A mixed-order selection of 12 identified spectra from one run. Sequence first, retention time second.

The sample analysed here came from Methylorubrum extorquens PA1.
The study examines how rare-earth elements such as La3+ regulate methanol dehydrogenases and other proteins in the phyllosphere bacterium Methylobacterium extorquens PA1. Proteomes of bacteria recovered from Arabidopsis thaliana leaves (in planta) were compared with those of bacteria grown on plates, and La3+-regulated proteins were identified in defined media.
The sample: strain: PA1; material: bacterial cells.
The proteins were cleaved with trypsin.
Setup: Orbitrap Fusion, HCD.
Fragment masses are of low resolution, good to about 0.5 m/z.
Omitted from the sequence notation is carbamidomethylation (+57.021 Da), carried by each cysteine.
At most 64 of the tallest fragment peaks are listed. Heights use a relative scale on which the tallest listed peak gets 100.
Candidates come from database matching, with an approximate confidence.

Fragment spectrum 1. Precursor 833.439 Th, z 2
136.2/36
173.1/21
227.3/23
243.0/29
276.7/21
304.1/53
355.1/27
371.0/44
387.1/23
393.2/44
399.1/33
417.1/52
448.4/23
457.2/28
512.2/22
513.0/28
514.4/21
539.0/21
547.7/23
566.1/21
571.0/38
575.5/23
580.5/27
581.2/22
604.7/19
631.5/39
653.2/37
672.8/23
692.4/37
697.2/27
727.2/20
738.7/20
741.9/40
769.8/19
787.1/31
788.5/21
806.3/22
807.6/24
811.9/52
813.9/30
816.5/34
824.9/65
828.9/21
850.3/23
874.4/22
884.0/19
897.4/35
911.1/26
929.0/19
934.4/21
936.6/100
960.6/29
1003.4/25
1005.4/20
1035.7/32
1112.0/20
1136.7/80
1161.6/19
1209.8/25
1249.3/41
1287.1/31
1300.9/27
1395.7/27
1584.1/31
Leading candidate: SDTLLTVEDLSVAFR - high, 99%
Peak labels: 304.1 is b3, 393.2 is y3, 417.1 is b4, 512.2 is b5-H2O, 631.5 is b6, 692.4 is y6, 807.6 is y7, 824.9 is precursor-H2O++, 936.6 is y8, 1035.7 is y9, 1136.7 is y10
Retention time: 96.0 min

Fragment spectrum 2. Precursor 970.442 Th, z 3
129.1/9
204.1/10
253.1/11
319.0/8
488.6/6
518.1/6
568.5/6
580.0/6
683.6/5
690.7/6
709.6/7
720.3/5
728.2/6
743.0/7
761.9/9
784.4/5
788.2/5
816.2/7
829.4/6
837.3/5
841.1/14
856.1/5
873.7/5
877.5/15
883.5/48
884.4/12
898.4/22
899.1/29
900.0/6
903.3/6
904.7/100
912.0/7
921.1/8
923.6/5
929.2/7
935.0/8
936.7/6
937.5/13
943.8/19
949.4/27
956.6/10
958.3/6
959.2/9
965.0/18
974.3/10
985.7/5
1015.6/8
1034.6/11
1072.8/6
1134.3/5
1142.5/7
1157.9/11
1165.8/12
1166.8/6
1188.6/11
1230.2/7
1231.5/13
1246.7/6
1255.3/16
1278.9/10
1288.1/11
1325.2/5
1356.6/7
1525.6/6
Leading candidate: TPHDEWDYAGVNVM[Oxidation]MLSEQKDKDGK - fairly high, 85%; or TPHDEWDYAGVNVMM[Oxidation]LSEQKDKDGK - very low, 15%
The peaks do not settle the modification site.
Peak labels (first sequence): 129.1 is y1-H2O, 204.1 is y2, 743.0 is b13++, 898.4 is y16++, 904.7 is y23+++, 1034.6 is y9, 1072.8 is y19++, 1165.8 is y20++ or b20-H2O++, 1230.2 is y21++, 1278.9 is y11 or y22-H2O++, 1288.1 is y22++
Retention time: 56.6 min

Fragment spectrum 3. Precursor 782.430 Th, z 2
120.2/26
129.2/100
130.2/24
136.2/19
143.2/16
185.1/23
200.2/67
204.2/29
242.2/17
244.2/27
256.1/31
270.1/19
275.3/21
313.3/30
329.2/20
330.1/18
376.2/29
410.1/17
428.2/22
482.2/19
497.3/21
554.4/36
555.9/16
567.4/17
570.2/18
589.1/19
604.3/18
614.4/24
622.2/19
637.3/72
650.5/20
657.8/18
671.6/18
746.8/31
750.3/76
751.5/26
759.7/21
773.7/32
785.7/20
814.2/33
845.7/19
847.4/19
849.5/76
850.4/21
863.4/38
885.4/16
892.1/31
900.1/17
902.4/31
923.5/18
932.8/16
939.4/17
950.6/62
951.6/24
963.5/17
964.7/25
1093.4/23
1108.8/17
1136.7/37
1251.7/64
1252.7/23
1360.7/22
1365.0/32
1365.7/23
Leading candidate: AKIDWTVLGGFTAGK - high, 99%
Peak labels: 120.2 is Imm-F, 129.2 is y1-H2O, 200.2 is b2, 204.2 is y2, 275.3 is y3, 313.3 is b3, 376.2 is y4, 428.2 is b4, 614.4 is b5, 637.3 is y7, 746.8 is y14++, 750.3 is y8, 751.5 is y8 isotope, 773.7 is precursor-H2O++, 849.5 is y9, 850.4 is y9 isotope, 950.6 is y10, 951.6 is y10 isotope, 1136.7 is y11, 1251.7 is y12, 1252.7 is y12 isotope, 1360.7 is b13
Retention time: 73.0 min

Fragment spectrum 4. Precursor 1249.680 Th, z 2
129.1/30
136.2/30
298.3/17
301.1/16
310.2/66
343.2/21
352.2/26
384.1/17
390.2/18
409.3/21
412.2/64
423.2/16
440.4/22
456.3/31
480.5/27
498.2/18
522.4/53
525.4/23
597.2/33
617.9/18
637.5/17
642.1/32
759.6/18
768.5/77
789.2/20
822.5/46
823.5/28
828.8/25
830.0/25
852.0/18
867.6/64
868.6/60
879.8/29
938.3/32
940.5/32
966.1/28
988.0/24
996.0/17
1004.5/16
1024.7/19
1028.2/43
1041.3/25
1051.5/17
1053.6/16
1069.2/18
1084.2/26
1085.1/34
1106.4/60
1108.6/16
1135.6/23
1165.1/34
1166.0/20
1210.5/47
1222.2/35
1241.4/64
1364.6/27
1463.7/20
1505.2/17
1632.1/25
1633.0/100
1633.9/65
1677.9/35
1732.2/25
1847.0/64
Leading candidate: AVIGALKDVPAVNAEIDGQDLVYK - high, 99%
Peak labels: 129.1 is y1-H2O, 136.2 is Imm-Y, 310.2 is y2, 409.3 is y3, 412.2 is b5, 522.4 is y4, 525.4 is b6, 637.5 is y5, 768.5 is b8, 822.5 is y7, 823.5 is y7 isotope, 867.6 is b9, 1165.1 is y22++, 1463.7 is y13, 1632.1 is y15
Retention time: 77.5 min

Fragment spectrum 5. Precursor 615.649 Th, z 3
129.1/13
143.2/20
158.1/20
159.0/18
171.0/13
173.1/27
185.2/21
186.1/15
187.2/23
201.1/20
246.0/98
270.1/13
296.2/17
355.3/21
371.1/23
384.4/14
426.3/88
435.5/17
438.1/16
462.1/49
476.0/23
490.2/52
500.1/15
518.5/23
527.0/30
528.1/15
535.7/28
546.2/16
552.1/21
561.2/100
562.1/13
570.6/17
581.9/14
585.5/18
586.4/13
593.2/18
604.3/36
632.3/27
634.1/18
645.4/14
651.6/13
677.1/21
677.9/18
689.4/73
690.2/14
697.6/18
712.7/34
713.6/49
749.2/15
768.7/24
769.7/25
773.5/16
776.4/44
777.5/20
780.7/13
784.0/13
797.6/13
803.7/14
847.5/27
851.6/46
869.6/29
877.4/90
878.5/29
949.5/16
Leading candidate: APTGVTLQTVTSGAAEDAR - high, 99%
Peak labels: 158.1 is y1-NH3, 246.0 is y2, 270.1 is b3, 426.3 is b5, 435.5 is b9++, 490.2 is y4, 561.2 is y5, 562.1 is y5 isotope, 632.3 is y6, 689.4 is y7, 690.2 is y7 isotope, 776.4 is y8, 777.5 is y8 isotope, 869.6 is b9, 877.4 is y9, 878.5 is y9 isotope
Retention time: 54.8 min

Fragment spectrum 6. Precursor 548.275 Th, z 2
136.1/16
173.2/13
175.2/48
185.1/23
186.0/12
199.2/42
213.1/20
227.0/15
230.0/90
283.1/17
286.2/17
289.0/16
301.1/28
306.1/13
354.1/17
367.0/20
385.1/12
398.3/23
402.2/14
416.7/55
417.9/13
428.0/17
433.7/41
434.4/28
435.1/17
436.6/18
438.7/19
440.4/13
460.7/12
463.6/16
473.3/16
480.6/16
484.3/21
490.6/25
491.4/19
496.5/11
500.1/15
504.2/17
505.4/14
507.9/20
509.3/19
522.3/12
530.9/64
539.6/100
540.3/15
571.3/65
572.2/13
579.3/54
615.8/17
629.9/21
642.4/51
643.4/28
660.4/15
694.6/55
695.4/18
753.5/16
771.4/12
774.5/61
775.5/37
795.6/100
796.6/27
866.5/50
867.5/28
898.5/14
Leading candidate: DNATDYIKR - high, 99%
Peak labels: 136.1 is Imm-Y, 175.2 is y1, 213.1 is b2-NH3, 230.0 is b2, 283.1 is b3-H2O, 301.1 is b3, 385.1 is b4-NH3, 398.3 is y3-H2O or y6++, 402.2 is b4, 433.7 is y7++, 539.6 is precursor-H2O++, 579.3 is y4, 694.6 is y5, 795.6 is y6, 796.6 is y6 isotope, 866.5 is y7, 867.5 is y7 isotope
Retention time: 25.4 min

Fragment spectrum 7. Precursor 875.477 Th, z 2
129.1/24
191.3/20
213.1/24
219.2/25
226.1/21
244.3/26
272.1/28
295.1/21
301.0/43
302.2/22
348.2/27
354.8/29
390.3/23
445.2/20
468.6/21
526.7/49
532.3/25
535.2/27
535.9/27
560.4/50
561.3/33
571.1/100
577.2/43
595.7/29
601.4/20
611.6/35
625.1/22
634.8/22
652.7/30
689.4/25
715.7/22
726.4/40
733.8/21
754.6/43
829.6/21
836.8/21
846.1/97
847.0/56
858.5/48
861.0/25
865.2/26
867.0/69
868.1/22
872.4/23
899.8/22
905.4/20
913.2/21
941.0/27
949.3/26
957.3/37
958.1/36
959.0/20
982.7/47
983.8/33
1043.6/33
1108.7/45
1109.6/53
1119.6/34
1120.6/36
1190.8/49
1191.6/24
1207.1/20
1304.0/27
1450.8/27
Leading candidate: FAEVLAHHNIGFIGPK - high, 99%
Peak labels: 129.1 is y1-H2O, 191.3 is a2, 219.2 is b2, 226.1 is y2-H2O, 244.3 is y2, 301.0 is y3, 348.2 is b3, 532.3 is a5, 560.4 is b5, 595.7 is b11++ or y11++, 601.4 is y6-NH3, 652.7 is y12++, 905.4 is b8, 982.7 is y9, 983.8 is y9 isotope, 1119.6 is y10, 1190.8 is y11, 1191.6 is y11 isotope, 1304.0 is y12
Retention time: 53.4 min

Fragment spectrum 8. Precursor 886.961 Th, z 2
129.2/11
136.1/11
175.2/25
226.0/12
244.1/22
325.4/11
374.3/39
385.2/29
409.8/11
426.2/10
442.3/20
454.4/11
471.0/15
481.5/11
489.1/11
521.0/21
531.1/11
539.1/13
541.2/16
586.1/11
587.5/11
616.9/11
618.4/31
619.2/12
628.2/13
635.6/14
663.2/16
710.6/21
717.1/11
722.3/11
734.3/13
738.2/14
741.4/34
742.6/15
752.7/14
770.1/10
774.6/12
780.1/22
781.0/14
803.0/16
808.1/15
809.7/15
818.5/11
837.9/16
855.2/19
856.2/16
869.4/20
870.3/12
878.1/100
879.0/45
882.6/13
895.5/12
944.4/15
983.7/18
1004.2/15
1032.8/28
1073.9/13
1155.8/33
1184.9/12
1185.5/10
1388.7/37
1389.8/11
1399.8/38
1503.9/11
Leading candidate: RLDLAGDVISDEDKAR - high, 99%
Peak labels: 129.2 is a1, 175.2 is y1, 374.3 is y3, 385.2 is b3, 521.0 is b10++, 618.4 is y5, 619.2 is y5 isotope, 741.4 is b7, 752.7 is y14++, 878.1 is precursor-H2O++, 1155.8 is b11, 1388.7 is y13, 1389.8 is y13 isotope, 1399.8 is b13, 1503.9 is y14
Retention time: 44.5 min

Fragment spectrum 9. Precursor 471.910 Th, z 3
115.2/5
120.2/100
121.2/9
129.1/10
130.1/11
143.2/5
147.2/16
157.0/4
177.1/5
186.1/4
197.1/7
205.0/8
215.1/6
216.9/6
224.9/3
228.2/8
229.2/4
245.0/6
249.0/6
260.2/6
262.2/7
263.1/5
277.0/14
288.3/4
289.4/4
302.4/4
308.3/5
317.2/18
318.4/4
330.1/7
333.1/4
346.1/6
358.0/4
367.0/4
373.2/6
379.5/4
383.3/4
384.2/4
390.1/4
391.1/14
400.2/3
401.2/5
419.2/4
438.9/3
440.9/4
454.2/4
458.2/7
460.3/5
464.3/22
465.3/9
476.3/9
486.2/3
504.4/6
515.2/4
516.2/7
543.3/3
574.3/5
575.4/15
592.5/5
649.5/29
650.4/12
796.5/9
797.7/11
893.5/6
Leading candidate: GGFELNFGQFGLK - high, 99%
Peak labels: 115.2 is b2, 120.2 is Imm-F, 129.1 is y1-H2O, 130.1 is y1-NH3, 147.2 is y1, 260.2 is y2, 262.2 is b3, 317.2 is y3, 373.2 is b4-H2O, 391.1 is b4, 464.3 is y4, 465.3 is y4 isotope, 504.4 is b5, 575.4 is y5-NH3, 592.5 is y5, 649.5 is y6, 796.5 is y7
Retention time: 89.1 min

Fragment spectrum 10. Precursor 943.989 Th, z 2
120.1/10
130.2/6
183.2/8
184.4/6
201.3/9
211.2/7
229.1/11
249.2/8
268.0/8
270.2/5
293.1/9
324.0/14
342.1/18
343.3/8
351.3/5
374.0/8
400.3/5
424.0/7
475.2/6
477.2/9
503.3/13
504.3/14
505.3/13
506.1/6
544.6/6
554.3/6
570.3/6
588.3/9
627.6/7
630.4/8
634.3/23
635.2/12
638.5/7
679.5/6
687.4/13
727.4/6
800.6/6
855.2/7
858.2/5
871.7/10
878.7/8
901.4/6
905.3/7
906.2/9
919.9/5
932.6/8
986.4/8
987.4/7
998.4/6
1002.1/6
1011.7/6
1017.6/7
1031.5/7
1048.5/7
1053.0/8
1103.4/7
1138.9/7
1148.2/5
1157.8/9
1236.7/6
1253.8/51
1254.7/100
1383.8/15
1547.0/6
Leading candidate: MPIYEPGLDALVAENVR - high, 99%
Peak labels: 201.3 is a2, 211.2 is b2-H2O, 229.1 is b2, 342.1 is b3, 477.2 is a4, 505.3 is b4, 506.1 is b4 isotope, 570.3 is y5-H2O, 588.3 is y5, 627.6 is y12++, 634.3 is b5, 635.2 is b5 isotope, 687.4 is y6, 800.6 is y7, 871.7 is y8, 878.7 is y16++, 901.4 is b8, 986.4 is y9, 998.4 is b9-H2O, 1236.7 is y12-NH3, 1253.8 is y12
Retention time: 87.0 min

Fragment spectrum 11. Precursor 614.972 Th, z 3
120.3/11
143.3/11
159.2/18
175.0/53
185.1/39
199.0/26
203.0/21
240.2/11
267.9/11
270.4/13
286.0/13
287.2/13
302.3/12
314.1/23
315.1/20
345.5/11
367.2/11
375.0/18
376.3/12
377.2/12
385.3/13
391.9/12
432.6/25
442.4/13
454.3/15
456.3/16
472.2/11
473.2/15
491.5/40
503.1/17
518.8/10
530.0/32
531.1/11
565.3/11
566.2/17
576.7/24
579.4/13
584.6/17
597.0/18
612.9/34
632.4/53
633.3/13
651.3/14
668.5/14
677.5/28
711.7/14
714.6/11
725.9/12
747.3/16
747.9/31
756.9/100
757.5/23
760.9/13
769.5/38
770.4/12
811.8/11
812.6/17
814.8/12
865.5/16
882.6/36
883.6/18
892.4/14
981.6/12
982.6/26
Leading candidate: DSEGTEGWVLHSLLSGR - high, 99%
Peak labels: 159.2 is Imm-W, 175.0 is y1 or a2, 185.1 is b2-H2O, 203.0 is b2, 314.1 is b3-H2O, 472.2 is b5-H2O or b9-H2O++, 491.5 is y9++, 584.6 is y10++, 612.9 is y11++, 632.4 is y6, 633.3 is y6 isotope, 677.5 is y12++, 756.9 is y14++, 769.5 is y7, 770.4 is y7 isotope, 882.6 is y8, 883.6 is y8 isotope, 981.6 is y9
Retention time: 83.9 min

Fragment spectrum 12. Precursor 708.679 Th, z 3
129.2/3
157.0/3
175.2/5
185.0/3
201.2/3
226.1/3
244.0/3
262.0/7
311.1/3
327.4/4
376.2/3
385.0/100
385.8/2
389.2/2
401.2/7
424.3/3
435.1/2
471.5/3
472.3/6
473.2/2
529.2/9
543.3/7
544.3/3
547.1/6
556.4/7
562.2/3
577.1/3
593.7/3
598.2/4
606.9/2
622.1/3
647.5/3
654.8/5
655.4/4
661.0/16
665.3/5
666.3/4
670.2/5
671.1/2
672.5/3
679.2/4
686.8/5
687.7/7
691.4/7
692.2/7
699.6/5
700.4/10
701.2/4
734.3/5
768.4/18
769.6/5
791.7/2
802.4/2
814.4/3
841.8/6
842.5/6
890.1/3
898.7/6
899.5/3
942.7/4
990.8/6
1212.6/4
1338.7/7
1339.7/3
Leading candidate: GSPSITDKPAGEDTPQAAPER - high, 99%
Peak labels: 175.2 is y1, 385.0 is y7++, 401.2 is y3, 424.3 is b5-H2O, 472.3 is y4, 473.2 is y4 isotope, 661.0 is y19+++ or y13-H2O++, 768.4 is y7, 769.6 is y7 isotope, 898.7 is y17++
Retention time: 30.7 min